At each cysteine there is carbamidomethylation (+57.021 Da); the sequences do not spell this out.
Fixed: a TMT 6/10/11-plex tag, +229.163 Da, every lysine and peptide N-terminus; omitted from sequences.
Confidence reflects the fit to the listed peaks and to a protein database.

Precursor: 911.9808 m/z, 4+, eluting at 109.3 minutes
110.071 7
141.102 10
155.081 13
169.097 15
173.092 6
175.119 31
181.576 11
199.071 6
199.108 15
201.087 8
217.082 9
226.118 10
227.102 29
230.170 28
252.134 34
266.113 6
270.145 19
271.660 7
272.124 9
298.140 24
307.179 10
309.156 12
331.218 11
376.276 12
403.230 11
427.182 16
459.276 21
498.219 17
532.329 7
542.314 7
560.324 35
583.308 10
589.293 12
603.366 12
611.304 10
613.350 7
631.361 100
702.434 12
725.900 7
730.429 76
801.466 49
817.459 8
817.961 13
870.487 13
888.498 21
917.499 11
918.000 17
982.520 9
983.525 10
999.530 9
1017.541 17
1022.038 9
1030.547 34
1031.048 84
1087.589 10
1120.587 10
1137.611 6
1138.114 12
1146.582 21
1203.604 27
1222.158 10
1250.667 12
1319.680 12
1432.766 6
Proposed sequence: TQTAVASEEGPATLPEAEALLAQHAALRGEVER [0.99]
PTMs: only the fixed ones; Molecular formula: C153[13C]4H259N44[15N]O54; Calculated mass: 3643.9009 Da; Intensity explained: 89%; Backbone bonds with an ion: 17 of 32; Organism: Mus musculus; Measured neutral mass: 3643.894 Da
Assigned peaks: 175.119 [y1], 403.230 [y3], 589.293 [y5], 1137.611 [y10], 817.459 [y15^2], 917.499 [y17^2], 1030.547 [y19^2], 331.218 [b1], 459.276 [b2], 560.324 [b3], 631.361 [b4], 730.429 [b5], 801.466 [b6], 888.498 [b7], 1017.541 [b8], 1146.582 [b9], 1203.604 [b10], 983.525 [y9-NH3], 1120.587 [y10-NH3], 1319.680 [y12-NH3], 1432.766 [y13-NH3], 1022.038 [y19-NH3^2], 542.314 [b3-H2O], 613.350 [b4-H2O], 870.487 [b7-H2O], 999.530 [b8-H2O], 532.329 [a3], 603.366 [a4], 702.434 [a5], 141.102 [PA-CO internal], 155.081 [GP internal], 169.097 [PA internal], 173.092 [TA internal], 199.071 [SE-H2O internal], 199.108 [PE-CO internal], 201.087 [EA internal], 217.082 [SE internal], 226.118 [GPA internal], 227.102 [PE internal], 252.134 [PAT-H2O internal], 270.145 [PAT internal], 272.124 [AEA internal], 298.140 [PEA internal], 427.182 [PEAE internal], 498.219 [PEAEA internal], 611.304 [PEAEAL internal], 110.071 [immonium H], 230.170 [whole tag], 817.961 [y15^2 M+1], 918.000 [y17^2 M+1], 1031.048 [y19^2 M+1]

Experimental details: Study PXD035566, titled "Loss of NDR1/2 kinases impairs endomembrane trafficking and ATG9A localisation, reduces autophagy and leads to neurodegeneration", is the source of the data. Source species: Mus musculus. The study asks how loss of the kinases NDR1 and NDR2 in neurons affects brain proteostasis, endocytosis and autophagy. Hippocampi from five neuron-specific Ndr1/2 double knockout mice and five control littermates at postnatal day 20 were TMT 10-plex labelled and analysed for total proteome and phosphoproteome. Only two runs are deposited: one high-pH fraction of the total proteome acquired with two fragmentation methods. Conditions of this sample: strain: C57BL/6J background; material: hippocampus; time: postnatal day 20; extract: total proteome (phospho-enrichment flow-through), high-pH reversed-phase fraction; tmt mix: 5 control and 5 Ndr1/2 double knockout hippocampi; fraction: high-pH fraction 4. Protease: trypsin. Which instrument and fragmentation? Orbitrap Eclipse and HCD.